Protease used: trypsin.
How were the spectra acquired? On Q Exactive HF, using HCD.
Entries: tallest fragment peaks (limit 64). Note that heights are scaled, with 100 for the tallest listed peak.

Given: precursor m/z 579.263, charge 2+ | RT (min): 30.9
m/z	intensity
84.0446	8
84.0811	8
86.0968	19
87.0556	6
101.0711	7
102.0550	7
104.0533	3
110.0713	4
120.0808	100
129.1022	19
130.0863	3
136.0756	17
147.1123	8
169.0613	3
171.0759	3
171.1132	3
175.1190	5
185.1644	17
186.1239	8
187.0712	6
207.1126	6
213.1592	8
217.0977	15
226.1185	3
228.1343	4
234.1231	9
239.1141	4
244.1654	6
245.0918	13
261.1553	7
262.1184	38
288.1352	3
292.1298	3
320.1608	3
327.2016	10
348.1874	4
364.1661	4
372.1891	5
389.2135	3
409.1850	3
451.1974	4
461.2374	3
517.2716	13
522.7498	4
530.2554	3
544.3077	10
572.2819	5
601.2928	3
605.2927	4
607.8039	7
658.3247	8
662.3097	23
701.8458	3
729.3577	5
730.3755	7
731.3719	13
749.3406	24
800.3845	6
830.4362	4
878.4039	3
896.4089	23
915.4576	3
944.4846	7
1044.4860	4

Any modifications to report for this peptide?
No reportable modification.

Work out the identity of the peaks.
147.11 y_1+; 261.16 y_2+; 389.21 y_3+; 605.29 y_5+; 662.31 y_6+; 749.34 y_7+; 896.41 y_8+; 262.12 b_2+; 409.19 b_3+; 129.10 y_1-H2O+; 130.09 y_1-NH3+; 372.19 y_3-NH3+; 878.40 y_8-H2O+; 245.09 b_2-NH3+; 234.12 a_2+; 292.13 FSG internal; 84.04 Imm-E-H2O; 84.08 Imm-K-NH3; 87.06 Imm-N; 101.07 Imm-Q; 102.06 Imm-E; 120.08 Imm-F

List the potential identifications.
FNFSGSEQNK
Confidence in the match: firm

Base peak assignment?
The m/z 120.0808 peak is Imm-F, meaning the immonium ion of phenylalanine.

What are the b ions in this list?
b2 and b3.

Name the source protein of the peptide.
Energy-dependent translational throttle protein EttA (ettA, A0A1H4QLP4, Maribacter dokdonensis), residues 440 to 449 (other genes whose proteins hold it: 1).

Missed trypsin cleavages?
None.